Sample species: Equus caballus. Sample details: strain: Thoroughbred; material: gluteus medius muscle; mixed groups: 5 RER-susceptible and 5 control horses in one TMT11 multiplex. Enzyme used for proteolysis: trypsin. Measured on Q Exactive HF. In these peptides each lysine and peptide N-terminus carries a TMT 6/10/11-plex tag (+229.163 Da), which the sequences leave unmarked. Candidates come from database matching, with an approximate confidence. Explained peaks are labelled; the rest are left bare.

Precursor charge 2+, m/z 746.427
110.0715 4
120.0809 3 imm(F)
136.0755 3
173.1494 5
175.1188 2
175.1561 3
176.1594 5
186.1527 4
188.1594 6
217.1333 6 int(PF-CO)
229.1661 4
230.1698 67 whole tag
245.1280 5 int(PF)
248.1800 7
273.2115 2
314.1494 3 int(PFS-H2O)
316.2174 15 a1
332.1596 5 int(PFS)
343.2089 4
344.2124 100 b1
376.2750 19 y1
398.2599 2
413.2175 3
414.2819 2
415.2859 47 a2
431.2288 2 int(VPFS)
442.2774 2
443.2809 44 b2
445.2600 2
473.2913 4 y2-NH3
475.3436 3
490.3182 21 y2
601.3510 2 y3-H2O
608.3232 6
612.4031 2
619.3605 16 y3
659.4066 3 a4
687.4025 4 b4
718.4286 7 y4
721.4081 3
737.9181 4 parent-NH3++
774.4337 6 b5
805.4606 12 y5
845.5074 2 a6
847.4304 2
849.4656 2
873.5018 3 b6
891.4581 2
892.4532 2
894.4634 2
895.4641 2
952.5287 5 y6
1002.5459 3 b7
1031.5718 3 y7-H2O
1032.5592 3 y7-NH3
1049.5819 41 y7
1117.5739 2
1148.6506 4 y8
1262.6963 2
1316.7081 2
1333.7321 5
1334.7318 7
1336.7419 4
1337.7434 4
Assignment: NVPFSVENK
Certainty: 99%
Not ruled out: nothing close
Molecular formula: C62[13C]8H112N14[15N]2O19 | Calculated monoisotopic mass: 1490.8499 Da | Explained intensity: 80% | Backbone bonds with an ion: 8 of 8 | Protein: Cytochrome c oxidase subunit 7C, mitochondrial (A0A3Q2I0G5) | Taxon: Equus caballus | Neutral mass: 1490.839 Da